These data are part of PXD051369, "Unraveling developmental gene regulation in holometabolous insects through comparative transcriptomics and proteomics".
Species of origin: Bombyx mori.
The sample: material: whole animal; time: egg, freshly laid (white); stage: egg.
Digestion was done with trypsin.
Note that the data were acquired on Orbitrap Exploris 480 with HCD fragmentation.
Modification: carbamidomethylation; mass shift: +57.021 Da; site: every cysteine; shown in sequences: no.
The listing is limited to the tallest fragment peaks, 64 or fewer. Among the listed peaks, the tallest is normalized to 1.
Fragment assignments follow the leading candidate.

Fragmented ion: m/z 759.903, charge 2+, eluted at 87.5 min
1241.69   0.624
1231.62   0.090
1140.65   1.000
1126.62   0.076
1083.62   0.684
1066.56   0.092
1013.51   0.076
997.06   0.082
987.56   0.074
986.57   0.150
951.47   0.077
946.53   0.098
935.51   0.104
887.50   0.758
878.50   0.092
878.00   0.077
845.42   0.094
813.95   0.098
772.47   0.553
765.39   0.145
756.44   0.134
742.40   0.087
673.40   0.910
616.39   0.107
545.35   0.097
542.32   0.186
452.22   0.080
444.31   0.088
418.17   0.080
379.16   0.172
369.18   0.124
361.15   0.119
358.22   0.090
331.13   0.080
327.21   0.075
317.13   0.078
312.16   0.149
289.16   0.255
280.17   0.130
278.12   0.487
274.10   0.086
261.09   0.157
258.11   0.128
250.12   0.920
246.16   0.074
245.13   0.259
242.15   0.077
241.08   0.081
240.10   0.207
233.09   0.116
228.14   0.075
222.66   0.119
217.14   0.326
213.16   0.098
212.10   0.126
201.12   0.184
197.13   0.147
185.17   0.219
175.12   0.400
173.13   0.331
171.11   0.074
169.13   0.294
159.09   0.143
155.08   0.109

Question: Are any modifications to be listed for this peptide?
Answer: Negative.

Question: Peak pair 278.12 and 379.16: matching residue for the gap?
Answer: The peaks are 101.04 apart, matching threonine (T) with residue mass 101.05.

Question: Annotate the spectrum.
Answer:
y1 +R 175.12
y2 +A 246.16
y5 +SVL 545.35
y7 +GA 673.40
y8 +V 772.47
y9 +D 887.50
y10 +V 986.57
y11 +P 1083.62
y11++ 542.32
y12 +G 1140.65
y13 +T 1241.69
b2 +NY 278.12
b3 +T 379.16
b2-NH3 261.09
b3-H2O 361.15
b4-H2O 418.17
a2 250.12
int GP 155.08
int PV-CO 169.13
int VL-CO 185.17
int PV 197.13
int VL 213.16
int VGA 228.14
int PVD 312.16
int GPVD 369.18

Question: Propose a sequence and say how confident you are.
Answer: NYTGPVDVGASVLAR
Confidence: secure, 99%

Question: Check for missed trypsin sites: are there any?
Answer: No, none.